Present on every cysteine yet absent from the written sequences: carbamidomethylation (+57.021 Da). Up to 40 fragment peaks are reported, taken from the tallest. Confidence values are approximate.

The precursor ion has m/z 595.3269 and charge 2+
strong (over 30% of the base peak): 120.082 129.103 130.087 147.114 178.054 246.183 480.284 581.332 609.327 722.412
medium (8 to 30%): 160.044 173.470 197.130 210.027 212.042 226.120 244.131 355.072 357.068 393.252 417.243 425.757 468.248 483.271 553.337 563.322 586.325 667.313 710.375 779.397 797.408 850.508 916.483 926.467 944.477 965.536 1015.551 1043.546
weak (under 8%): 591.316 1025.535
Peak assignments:
y1: 147.114
y2: 246.183
y3: 393.252
y4: 480.284
y5: 609.327
y6: 722.412
y7: 850.508
y7^2: 425.757
y8: 965.536
y8^2: 483.271
b4: 468.248
b5: 581.332
b6: 710.375
b7: 797.408
b8: 944.477
b9: 1043.546
y1-H2O: 129.103
y1-NH3: 130.087
y5-H2O: 591.316
y7-NH3^2: 417.243
b5-H2O: 563.322
b7-H2O: 779.397
b8-H2O: 926.467
b9-H2O: 1025.535
a2: 197.130
a5: 553.337
a8: 916.483
a9: 1015.551
parent-H2O^2: 586.325
int(DK): 244.131
imm. F: 120.082
Possible sequences:
#1 [Gln->pyro-Glu]-QLDKLESFVK (confidence 99%)
PTMs: cyclisation to pyroglutamate on the N-terminus; Chemical formula: C55H88N12O17; Theoretical neutral mass: 1188.6390 Da; Error: +0.2 ppm; Explained intensity: 85%; Protein: GDP-4-keto-6-deoxy-D-mannose 3-dehydratase (rfbE_4, A0A2C9CFW4); Species: Kuenenia stuttgartiensis; Measured neutral mass: 1188.639 Da; Stretches of unproven order: Q1-L2

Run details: Sample source (organism): Candidatus Kuenenia stuttgartensis. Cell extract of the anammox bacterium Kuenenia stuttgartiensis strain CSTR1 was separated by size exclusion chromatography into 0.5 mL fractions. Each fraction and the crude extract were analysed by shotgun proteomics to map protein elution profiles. Sample details: run type: fraction series; strain: CSTR1; material: cell extract; extract: size exclusion fraction F18 (0.5 mL); fraction: F18. Digestion was done with trypsin. The instrument in this experiment was Orbitrap Fusion; ions were fragmented by HCD.